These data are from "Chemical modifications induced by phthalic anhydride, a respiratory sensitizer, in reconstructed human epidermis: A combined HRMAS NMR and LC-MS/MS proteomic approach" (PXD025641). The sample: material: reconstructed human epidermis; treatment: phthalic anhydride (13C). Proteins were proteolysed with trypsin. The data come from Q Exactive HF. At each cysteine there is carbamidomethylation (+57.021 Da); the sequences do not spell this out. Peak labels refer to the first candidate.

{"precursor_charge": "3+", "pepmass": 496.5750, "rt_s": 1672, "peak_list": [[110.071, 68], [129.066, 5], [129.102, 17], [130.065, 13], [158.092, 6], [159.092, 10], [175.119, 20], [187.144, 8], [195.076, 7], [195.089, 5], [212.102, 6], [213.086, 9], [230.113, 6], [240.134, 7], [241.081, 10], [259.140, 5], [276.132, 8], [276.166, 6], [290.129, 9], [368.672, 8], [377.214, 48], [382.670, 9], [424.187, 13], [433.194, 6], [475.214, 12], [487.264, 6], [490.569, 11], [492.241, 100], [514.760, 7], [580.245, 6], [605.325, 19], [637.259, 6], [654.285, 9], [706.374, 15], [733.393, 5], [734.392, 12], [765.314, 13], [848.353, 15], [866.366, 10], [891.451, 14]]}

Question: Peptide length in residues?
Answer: A total of 13 residues.

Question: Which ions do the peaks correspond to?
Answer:
m/z 175.119: y1 +R
m/z 276.166: y2 +T
m/z 377.214: y3 +T
m/z 492.241: y4 +N(+0.98)
m/z 605.325: y5 +I
m/z 706.374: y6 +T
m/z 891.451: y8 +GQ
m/z 514.760: y9 2+ +H
m/z 654.285: b6
m/z 158.092: y1-NH3
m/z 259.140: y2-NH3
m/z 475.214: y4-NH3
m/z 241.081: b2-NH3
m/z 290.129: b5-H2O 2+
m/z 637.259: b6-NH3
m/z 765.314: b7-NH3
m/z 382.670: b7-H2O 2+
m/z 866.366: b8-NH3
m/z 433.194: b8-H2O 2+
m/z 230.113: a2
m/z 490.569: parent-H2O 3+
m/z 195.089: int(HG)
m/z 110.071: H immonium

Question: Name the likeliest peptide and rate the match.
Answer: QETTHGQTIN(+0.98)TTR (confidence 98%)